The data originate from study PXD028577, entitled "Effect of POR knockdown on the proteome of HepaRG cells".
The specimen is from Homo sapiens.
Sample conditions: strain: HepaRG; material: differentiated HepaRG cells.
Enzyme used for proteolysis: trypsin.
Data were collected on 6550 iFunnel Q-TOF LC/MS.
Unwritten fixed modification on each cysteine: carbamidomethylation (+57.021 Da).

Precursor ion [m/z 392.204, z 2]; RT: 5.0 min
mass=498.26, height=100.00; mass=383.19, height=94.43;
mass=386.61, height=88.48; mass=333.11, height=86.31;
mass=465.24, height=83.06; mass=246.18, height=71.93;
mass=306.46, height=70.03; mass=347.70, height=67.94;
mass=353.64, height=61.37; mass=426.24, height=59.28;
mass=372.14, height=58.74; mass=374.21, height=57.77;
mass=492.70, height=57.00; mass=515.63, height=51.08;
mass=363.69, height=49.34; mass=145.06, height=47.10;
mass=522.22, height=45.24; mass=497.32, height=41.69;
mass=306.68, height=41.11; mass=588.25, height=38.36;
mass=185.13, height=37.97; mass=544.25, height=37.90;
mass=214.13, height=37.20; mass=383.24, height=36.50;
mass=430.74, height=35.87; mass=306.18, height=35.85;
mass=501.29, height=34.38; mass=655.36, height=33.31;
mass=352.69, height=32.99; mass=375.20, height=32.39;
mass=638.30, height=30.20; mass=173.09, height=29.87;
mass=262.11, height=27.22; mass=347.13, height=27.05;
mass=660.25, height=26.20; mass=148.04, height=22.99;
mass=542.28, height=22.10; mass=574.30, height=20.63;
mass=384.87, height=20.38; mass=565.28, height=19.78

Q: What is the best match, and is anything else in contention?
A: GDIDHVK (confidence 0.99)

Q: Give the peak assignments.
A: a2+ 145.06, y2+ 246.18, y5++ 306.18, y6++ 363.69, parent-H2O++ 383.19, y3+ 383.24, internal-IDHV 465.24, y4+ 498.26

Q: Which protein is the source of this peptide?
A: Leucine-rich PPR motif-containing protein, mitochondrial (LRPPRC, P42704), residues 281 to 287.

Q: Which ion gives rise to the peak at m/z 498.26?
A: The annotation at m/z 498.26 is y4+, which stands for the last 4 residues (DHVK), charge 1+.

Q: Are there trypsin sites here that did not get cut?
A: None.